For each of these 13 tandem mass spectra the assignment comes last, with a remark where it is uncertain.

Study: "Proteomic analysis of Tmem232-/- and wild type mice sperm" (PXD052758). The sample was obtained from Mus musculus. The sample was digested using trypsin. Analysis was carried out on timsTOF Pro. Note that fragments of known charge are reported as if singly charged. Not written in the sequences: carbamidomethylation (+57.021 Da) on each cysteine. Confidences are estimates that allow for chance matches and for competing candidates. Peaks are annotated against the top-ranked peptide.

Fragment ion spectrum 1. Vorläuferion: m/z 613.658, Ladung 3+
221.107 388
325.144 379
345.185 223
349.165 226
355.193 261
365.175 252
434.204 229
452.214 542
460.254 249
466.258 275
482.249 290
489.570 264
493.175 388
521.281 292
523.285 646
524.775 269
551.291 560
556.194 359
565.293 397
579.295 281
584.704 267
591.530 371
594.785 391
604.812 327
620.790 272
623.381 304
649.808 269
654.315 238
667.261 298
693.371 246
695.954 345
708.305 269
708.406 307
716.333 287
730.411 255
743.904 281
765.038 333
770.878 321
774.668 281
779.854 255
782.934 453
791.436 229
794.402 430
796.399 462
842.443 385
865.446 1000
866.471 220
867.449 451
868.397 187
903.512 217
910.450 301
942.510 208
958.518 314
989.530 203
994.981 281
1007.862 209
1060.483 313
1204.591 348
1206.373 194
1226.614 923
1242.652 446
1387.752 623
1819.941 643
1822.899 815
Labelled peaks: 452.21 (y4); 551.29 (y5); 693.37 (y7); 794.40 (y8); 865.45 (y9); 523.29 (b9^2+); 1387.75 (b13); 434.20 (y4-18)
Call: CVIHIHTLATAAVSSMK
Reliability: probable, 90%
Matched intensity: 19% | Cleavages seen: 5 of 16 | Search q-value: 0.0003 | Protein's organism: Mus musculus

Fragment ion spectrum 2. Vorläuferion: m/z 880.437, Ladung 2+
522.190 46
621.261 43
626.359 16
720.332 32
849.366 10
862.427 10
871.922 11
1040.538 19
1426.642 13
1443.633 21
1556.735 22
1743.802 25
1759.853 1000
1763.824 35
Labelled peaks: 626.36 (y6); 1040.54 (y10); 522.19 (b5); 621.26 (b6); 720.33 (b7); 849.37 (b8); 1443.63 (b14); 1556.74 (b15); 1426.64 (b14-17); 871.92 (p-17^2+); 1759.85 (p)
Call: (pyro)-QDGTHVVEAVDATHIGK
Reliability: probable, 90%
Matched intensity: 95% | Cleavages seen: 7 of 16 | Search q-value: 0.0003 | Protein's organism: Mus musculus

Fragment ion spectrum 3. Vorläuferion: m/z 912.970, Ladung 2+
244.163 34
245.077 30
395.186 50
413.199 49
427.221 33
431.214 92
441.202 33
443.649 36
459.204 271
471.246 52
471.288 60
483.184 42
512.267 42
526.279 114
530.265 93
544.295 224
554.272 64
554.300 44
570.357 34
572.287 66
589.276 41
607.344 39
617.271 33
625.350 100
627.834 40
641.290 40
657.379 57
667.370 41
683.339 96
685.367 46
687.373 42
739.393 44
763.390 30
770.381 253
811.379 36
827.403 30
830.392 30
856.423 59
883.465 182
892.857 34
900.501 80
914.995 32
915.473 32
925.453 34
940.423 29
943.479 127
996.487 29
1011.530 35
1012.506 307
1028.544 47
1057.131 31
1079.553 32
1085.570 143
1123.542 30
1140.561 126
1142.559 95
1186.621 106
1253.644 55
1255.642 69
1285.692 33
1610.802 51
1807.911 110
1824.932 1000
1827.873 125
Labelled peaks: 554.30 (y4); 683.34 (y5); 770.38 (y6); 883.47 (y7); 1012.51 (y8); 1140.56 (y9); 1253.64 (y10); 1610.80 (y13); 856.42 (y14^2+); 459.20 (b4); 572.29 (b5); 685.37 (b6); 1123.54 (y9-17); 739.39 (y12-18^2+); 441.20 (b4-18); 554.27 (b5-18); 667.37 (b6-18); 925.45 (b8-17); 431.21 (a4); 544.30 (a5); 657.38 (a6); 1824.93 (p); 471.25 (DEII internal); 483.18 (SEHE internal)
Call: LTDEIIQEISEHEIR
Reliability: secure, 99%
Matched intensity: 60% | Cleavages seen: 10 of 14 | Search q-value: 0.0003 | Protein's organism: Mus musculus

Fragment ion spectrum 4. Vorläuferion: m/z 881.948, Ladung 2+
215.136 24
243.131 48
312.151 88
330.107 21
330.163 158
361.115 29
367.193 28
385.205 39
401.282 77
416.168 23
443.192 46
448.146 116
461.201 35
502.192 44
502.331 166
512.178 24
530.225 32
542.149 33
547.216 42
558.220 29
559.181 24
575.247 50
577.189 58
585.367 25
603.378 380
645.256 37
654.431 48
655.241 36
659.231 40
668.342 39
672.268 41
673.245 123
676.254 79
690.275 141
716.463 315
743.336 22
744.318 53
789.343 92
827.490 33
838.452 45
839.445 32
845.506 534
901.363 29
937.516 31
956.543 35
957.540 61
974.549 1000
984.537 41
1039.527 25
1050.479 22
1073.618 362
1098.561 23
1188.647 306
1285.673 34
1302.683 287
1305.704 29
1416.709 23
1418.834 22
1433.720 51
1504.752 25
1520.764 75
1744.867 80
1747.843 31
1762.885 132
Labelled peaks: 401.28 (y3); 502.33 (y4); 603.38 (y5); 716.46 (y6); 845.51 (y7); 974.55 (y8); 1073.62 (y9); 1188.65 (y10); 1302.68 (y11); 1433.72 (y12); 1520.76 (y13); 243.13 (b2); 330.16 (b3); 461.20 (b4); 575.25 (b5); 690.28 (b6); 789.34 (b7); 585.37 (y5-18); 827.49 (y7-18); 956.54 (y8-18); 1285.67 (y11-17); 1416.71 (y12-17); 312.15 (b3-18); 443.19 (b4-18); 558.22 (b5-17); 672.27 (b6-18); 673.25 (b6-17); 901.36 (b8-17); 215.14 (a2); 1762.89 (p); 361.12 (MND internal); 448.15 (SMND internal)
Call: LESMNDVEELTTLLR
Reliability: secure, 99%
Matched intensity: 80% | Cleavages seen: 11 of 14 | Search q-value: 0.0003 | Protein's organism: Mus musculus

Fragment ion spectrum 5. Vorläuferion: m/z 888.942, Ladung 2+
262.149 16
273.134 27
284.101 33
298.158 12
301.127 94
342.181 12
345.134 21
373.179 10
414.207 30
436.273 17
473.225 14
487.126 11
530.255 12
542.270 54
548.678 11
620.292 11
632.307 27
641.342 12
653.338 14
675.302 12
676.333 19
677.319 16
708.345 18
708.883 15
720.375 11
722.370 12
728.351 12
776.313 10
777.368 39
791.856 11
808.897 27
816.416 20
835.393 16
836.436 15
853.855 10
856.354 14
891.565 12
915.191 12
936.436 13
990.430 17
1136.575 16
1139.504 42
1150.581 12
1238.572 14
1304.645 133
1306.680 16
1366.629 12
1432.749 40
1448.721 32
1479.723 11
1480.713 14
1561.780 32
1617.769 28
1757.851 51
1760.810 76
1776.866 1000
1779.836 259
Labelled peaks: 262.15 (y2); 720.38 (y6); 835.39 (y7); 936.44 (y8); 1136.58 (y10); 1304.65 (y12); 1432.75 (y13); 1561.78 (y14); 345.13 (b3); 473.23 (b4); 728.35 (b7); 708.35 (y13-17^2+); 836.44 (y15-18^2+); 1776.87 (p)
Call: SQEKPASITDVMLDSR
Reliability: probable, 90%
Matched intensity: 53% | Cleavages seen: 9 of 15 | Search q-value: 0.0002 | Protein's organism: Mus musculus

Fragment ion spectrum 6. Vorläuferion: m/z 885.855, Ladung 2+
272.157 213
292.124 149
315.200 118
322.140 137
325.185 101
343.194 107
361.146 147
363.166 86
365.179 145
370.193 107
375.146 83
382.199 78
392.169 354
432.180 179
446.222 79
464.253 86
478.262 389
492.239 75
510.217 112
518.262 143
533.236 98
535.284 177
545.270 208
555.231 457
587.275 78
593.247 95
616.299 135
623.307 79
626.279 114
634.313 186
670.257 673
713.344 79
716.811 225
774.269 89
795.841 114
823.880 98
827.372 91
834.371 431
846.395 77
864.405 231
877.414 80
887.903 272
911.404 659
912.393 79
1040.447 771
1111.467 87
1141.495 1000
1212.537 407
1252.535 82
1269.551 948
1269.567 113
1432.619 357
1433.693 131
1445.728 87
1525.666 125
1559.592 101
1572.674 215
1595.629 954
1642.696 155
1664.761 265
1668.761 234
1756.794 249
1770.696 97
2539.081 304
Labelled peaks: 510.22 (y4); 623.31 (y5); 1111.47 (y9); 774.27 (b6); 446.22 (y4-64); 1770.70 (p)
Call: M(ox)FSDYNCDVLM(ox)TDK
Reliability: probable, 90%
Matched intensity: 4% | Cleavages seen: 4 of 13 | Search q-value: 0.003

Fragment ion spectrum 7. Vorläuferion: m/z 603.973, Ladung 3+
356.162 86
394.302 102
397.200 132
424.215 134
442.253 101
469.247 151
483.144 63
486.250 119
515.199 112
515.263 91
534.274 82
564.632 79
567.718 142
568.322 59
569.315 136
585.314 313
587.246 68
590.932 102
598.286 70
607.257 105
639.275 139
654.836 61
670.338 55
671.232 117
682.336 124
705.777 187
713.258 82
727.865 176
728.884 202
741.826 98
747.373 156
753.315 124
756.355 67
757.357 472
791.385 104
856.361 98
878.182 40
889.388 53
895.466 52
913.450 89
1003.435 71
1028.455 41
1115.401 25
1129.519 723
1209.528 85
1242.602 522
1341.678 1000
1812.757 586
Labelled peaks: 670.34 (y5); 757.36 (y6); 913.45 (y8); 1129.52 (y10); 1242.60 (y11); 1341.68 (y12); 356.16 (b3); 469.25 (b4); 568.32 (b5); 515.26 (y4-18)
Call: (pyro)-QLMIVITDGVSHDRDK
Reliability: probable, 90%
Matched intensity: 42% | Cleavages seen: 7 of 15 | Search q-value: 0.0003 | Protein's organism: Mus musculus

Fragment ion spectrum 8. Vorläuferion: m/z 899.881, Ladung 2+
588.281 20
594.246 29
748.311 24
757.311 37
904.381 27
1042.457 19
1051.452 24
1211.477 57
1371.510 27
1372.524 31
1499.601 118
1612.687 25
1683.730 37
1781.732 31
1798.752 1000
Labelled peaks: 594.25 (y4); 757.31 (y5); 904.38 (y6); 1051.45 (y7); 1211.48 (y8); 1371.51 (y9); 1499.60 (y10); 1612.69 (y11); 1683.73 (y12); 588.28 (b5); 748.31 (b6); 1042.46 (b8); 1798.75 (p); 1372.52 (y9 iso1)
Call: DALKCCFFYCQMR
Reliability: secure, 99%
Matched intensity: 98% | Cleavages seen: 9 of 12 | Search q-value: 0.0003 | Protein's organism: Mus musculus

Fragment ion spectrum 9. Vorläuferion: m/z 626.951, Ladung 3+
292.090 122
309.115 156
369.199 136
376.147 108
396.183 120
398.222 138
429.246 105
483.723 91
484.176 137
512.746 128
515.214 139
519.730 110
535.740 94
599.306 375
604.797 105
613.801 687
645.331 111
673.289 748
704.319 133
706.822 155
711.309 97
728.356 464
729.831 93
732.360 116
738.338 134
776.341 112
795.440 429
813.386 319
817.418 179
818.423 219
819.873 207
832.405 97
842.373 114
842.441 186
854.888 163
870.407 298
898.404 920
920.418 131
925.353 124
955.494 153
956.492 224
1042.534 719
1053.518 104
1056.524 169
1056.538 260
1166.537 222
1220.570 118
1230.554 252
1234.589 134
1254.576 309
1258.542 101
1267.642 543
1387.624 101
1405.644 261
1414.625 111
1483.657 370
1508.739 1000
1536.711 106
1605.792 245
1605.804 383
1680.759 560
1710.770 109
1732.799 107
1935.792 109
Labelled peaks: 599.31 (y5); 728.36 (y6); 955.49 (y8); 1056.54 (y9); 1405.64 (y12); 1387.62 (y12-18); 1732.80 (y15-17)
Call: ENTEGEYTNLEHESVK
Reliability: probable, 90%
Matched intensity: 11% | Cleavages seen: 5 of 15 | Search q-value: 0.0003 | Protein's organism: Mus musculus

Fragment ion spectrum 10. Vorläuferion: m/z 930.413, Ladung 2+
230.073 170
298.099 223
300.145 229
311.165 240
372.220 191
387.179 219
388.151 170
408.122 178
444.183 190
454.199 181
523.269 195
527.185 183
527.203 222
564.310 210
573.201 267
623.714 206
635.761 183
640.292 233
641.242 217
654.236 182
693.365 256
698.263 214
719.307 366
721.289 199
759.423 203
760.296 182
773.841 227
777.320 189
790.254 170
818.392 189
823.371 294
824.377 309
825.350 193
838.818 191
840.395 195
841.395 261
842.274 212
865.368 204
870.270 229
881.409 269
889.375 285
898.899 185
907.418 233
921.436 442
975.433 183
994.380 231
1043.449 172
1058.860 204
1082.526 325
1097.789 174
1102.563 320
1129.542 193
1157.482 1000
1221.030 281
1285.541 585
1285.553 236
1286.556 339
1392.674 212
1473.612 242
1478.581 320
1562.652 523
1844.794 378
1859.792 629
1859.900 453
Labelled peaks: 564.31 (y4); 693.37 (y5); 840.40 (y6); 1157.48 (y9); 1285.55 (y10); 1473.61 (y12); 387.18 (b4); 889.38 (b9); 823.37 (y6-17); 1859.79 (p); 824.38 (y6-17 iso1); 1286.56 (y10 iso1)
Call: GEISSTQDAMM(ox)EEIFR
Reliability: uncertain, 45%
Other contenders: GEISSTQDAM(ox)MEEIFR (uncertain, 40%)
Positional isomers that this scan does not fully resolve.
Protein's organism: Mus musculus

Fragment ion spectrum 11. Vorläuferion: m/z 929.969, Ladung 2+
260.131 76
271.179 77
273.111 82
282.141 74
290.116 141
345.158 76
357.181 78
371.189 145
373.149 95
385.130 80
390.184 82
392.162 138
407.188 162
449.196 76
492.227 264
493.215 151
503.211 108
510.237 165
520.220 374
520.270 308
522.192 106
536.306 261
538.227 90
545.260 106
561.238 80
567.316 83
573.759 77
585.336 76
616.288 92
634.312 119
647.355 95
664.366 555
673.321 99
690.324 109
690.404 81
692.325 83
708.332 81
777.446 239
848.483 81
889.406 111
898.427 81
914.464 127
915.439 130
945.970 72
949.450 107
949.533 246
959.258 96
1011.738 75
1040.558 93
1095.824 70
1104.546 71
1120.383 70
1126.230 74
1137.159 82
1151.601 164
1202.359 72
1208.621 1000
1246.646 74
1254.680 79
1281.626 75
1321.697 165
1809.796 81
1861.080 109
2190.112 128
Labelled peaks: none
Call: unassigned

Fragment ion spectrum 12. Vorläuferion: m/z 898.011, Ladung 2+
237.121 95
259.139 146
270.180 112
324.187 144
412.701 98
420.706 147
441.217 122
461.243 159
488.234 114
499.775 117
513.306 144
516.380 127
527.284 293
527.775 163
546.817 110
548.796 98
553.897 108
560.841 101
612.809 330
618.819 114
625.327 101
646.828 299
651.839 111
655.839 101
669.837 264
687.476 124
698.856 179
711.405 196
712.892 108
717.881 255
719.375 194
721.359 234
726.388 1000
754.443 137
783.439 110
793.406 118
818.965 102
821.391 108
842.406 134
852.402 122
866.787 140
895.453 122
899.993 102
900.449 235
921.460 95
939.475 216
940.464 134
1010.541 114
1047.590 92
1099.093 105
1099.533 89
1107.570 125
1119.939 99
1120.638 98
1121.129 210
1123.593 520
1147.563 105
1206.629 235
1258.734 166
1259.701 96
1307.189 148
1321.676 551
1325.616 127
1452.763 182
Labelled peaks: none
Call: unassigned

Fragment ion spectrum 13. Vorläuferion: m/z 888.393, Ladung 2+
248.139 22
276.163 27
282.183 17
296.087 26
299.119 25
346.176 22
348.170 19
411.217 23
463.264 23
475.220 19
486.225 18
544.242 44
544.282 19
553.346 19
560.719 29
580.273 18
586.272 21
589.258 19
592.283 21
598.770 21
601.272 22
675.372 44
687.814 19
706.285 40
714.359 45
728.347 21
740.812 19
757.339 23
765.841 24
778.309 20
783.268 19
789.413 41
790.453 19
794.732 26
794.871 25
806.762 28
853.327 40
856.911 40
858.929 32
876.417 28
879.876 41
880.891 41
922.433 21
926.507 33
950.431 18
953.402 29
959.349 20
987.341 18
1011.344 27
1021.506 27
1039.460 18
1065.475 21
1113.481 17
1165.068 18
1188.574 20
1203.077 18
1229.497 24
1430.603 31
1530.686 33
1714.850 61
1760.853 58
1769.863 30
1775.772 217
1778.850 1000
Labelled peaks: none
Call: unassigned